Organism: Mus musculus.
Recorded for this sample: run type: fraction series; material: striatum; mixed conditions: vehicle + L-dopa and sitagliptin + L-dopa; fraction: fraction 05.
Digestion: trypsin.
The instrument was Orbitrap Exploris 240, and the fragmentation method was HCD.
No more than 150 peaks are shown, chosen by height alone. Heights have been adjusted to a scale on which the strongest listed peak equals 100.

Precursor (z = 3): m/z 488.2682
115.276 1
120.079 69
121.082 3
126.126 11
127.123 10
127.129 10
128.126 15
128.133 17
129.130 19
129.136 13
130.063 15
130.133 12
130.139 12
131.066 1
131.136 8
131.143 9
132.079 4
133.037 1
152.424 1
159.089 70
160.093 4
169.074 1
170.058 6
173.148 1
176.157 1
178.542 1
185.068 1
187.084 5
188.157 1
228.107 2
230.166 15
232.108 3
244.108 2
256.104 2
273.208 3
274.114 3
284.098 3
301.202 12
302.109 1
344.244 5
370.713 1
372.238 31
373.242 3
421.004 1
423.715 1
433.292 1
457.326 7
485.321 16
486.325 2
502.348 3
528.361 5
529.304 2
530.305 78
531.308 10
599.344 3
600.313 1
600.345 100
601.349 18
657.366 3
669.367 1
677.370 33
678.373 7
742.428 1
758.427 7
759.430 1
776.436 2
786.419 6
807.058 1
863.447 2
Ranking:
1. [+229.1629]-AAIDWFD[-18.0106]GK[+229.1629] | very likely
Modifications: a TMT 6/10/11-plex tag on the N-terminus, dehydration on D7 and a TMT 6/10/11-plex tag on K9; Precursor error: -13.3 ppm; Intensity explained: 90%; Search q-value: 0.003
Peaks accounted for:
ion	m/z
y2	433.292
y3	530.305
y4	677.370
y5	863.447
b1	301.202
b2	372.238
b3	485.321
b4	600.345
b5	786.419
y5-NH3++	423.715
a1	273.208
a2	344.244
a3	457.326
a5	758.427
internal-DW-CO	274.114
internal-DW	302.109
F immonium	120.079
W immonium	159.089
whole tag	230.166
reporter ion	126.126
reporter ion	127.123
reporter ion	127.129
reporter ion	128.126
reporter ion	128.133
reporter ion	129.130
reporter ion	129.136
reporter ion	130.133
reporter ion	130.139
reporter ion	131.136
reporter ion	131.143
F immonium isotope	121.082
W immonium isotope	160.093
b2 isotope	373.242
b3 isotope	486.325
y3 isotope	531.308
b4 isotope	601.349
y4 isotope	678.373
a5 isotope	759.430